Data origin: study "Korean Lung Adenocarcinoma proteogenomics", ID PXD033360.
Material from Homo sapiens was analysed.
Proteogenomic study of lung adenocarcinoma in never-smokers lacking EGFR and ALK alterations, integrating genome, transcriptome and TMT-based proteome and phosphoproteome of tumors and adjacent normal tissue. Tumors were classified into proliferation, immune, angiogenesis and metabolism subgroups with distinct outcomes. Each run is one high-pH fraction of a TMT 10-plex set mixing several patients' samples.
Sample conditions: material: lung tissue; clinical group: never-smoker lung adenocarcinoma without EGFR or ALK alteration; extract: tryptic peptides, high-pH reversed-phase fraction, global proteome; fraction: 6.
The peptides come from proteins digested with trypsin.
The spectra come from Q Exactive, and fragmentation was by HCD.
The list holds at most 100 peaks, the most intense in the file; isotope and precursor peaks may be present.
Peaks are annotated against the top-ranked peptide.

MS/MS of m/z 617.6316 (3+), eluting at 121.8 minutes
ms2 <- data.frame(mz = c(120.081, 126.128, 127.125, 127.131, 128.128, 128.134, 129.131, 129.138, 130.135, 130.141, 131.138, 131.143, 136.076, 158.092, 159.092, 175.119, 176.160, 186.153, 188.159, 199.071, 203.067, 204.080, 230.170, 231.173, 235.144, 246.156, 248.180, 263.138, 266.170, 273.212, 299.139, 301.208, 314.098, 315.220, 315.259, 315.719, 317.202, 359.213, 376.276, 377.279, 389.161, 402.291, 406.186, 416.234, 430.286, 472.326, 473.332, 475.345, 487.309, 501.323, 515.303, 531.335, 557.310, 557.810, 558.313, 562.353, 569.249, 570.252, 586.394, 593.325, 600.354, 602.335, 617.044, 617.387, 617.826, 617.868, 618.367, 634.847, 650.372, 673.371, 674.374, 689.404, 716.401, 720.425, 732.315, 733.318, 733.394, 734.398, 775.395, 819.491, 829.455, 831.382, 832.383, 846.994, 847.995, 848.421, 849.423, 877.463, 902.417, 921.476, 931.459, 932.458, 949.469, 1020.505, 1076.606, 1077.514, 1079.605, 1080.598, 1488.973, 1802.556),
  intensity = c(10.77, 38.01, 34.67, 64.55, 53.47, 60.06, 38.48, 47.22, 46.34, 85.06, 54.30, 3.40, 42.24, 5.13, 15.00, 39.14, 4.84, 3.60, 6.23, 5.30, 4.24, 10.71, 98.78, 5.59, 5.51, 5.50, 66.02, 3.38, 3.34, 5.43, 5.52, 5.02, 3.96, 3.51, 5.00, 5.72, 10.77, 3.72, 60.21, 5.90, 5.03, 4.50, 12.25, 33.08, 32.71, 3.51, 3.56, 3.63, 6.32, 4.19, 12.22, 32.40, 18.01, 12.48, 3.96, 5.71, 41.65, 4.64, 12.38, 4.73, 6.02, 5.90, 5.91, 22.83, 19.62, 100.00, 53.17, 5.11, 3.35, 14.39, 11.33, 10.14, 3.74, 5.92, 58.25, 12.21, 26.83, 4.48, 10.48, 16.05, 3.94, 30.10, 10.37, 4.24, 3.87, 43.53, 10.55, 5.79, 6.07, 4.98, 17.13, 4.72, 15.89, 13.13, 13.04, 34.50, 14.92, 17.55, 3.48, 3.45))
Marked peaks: 126.13 reporter | 127.13 reporter | 127.13 reporter | 128.13 reporter | 128.13 reporter | 129.13 reporter | 129.14 reporter | 130.14 reporter | 130.14 reporter | 131.14 reporter | 131.14 reporter | 136.08 immonium Y | 158.09 y(1)-NH3 | 175.12 y(1) | 230.17 intact tag | 231.17 intact tag M+1 | 246.16 y(2) | 317.20 b(1) | 389.16 y(3)-NH3 | 402.29 a(2) | 406.19 y(3) | 430.29 b(2) | 531.34 b(3) | 569.25 y(4) | 570.25 y(4) M+1 | 600.35 b(4)-H2O | 732.32 y(5) | 733.32 y(5) M+1 | 831.38 y(6) | 832.38 y(6) M+1 | 902.42 y(7) | 921.48 a(7) | 931.46 b(7)-H2O | 932.46 b(7)-H2O M+1 | 949.47 b(7) | 1020.51 b(8)
Shortlist:
  (+229.16)-SLTSEDSAVYYC(+57.02)AR: 0.98
Calculated mass: 1849.8719 Da | Error: +0.6 ppm | Cleavages seen: 10 of 13 | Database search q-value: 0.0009 | Observed mass: 1849.873 Da | Residues the ladder does not order: S4-S7
Apparently also in the isolation window: (+229.16)-ADVSAWK(+229.16) (2+), giving 376.28 y(1) | 416.23 b(2) | 515.30 b(3) | 562.35 y(2) | 602.34 b(4) | 673.37 b(5) | 720.43 y(4) | 819.49 y(5)